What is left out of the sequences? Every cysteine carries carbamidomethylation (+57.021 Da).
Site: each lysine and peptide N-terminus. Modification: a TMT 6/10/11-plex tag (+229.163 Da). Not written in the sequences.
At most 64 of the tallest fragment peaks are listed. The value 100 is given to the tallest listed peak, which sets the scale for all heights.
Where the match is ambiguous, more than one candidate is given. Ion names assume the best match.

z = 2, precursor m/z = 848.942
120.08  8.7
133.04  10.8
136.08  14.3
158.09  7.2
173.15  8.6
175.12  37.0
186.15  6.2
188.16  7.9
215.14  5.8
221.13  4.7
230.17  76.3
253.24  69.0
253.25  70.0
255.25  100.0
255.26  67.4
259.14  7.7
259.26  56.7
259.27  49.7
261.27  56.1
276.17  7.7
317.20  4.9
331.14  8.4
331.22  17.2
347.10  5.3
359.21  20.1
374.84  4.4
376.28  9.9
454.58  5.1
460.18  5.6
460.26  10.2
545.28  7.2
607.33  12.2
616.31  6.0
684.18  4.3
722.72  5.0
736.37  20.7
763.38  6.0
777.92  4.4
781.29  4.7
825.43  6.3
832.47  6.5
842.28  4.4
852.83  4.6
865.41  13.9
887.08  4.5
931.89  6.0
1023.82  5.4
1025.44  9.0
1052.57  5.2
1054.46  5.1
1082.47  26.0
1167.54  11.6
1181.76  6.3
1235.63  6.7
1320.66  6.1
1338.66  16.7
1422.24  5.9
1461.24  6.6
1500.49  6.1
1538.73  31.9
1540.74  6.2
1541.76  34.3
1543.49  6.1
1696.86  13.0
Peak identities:
230.17  tag ion
175.12  y_1
1082.47  b_7
736.37  b_4
359.21  b_1
331.22  a_1
1338.66  y_11
865.41  b_5
607.33  b_3
133.04  C(cam) immonium
460.26  b_2
1025.44  b_6
120.08  F immonium
331.14  int(CGI)
259.14  y_2-NH3
276.17  y_2
158.09  y_1-NH3
832.47  y_7
1320.66  y_11-H2O
460.18  int(ECGI)
347.10  int(ECG)
Putative peptide: ETFEECGILLTR - near certain
Formula: C71[13C]4H122N17[15N]O24S; Matched intensity: 31%; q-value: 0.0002; Order not fixed by the main ion series: none

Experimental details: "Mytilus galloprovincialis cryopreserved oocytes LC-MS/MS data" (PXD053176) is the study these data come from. The sample derives from Mytilus galloprovincialis. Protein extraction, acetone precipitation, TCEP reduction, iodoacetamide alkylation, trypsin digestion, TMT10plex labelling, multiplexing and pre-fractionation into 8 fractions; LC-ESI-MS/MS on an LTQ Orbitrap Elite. Enzymatic digestion was performed using trypsin. MS used: LTQ Orbitrap Elite.